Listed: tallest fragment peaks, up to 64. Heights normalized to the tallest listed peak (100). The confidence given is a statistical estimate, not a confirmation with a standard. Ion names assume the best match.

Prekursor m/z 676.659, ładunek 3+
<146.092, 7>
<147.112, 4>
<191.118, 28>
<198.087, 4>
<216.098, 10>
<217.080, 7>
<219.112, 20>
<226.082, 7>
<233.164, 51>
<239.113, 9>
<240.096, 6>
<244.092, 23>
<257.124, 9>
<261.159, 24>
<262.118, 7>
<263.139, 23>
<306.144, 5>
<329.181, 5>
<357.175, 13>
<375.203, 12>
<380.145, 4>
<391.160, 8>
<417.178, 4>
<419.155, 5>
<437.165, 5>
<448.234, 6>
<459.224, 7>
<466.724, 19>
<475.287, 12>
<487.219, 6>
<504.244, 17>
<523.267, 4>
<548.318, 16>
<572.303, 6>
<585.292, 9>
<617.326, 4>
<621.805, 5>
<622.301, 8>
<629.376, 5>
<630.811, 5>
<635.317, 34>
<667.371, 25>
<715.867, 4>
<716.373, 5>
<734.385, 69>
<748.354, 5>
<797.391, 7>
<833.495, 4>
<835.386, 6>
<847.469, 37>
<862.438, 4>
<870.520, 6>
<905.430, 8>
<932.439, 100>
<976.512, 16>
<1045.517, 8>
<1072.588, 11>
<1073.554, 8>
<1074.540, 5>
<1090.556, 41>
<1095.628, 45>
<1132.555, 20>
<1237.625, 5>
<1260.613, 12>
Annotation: 448.234 [y3]; 585.292 [y4]; 748.354 [y5]; 835.386 [y6]; 932.439 [y7]; 466.724 [y7++]; 1045.517 [y8]; 523.267 [y8++]; 1132.555 [y9]; 1260.613 [y10]; 630.811 [y10++]; 715.867 [y12++]; 797.391 [y13++]; 905.430 [y15++]; 219.112 [b2]; 306.144 [b3]; 621.805 [y10-H2O++]; 622.301 [y10-NH3++]; 417.178 [b4-H2O]; 191.118 [a2]; 329.181 [int IQS]; 380.145 [int SEY]; 437.165 [int SEYG]; 716.373 [y12++ iso1]
Best match: FASEYGIQSLPSYHC(cam)LR
ID confidence: 99%
Calculated mass: 2026.9571 Da; Intensity explained: 33%; Bonds covered: 12 of 16; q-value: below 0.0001; Measured neutral mass: 2026.955 Da

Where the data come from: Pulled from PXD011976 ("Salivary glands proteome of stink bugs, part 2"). The sample material stems from Nezara viridula. Recorded for this sample: material: salivary glands; sex and stage: mature female; extract: soluble protein extract, trypsin digest. The enzyme used for digestion was trypsin. Acquisition instrument: Q Exactive Plus.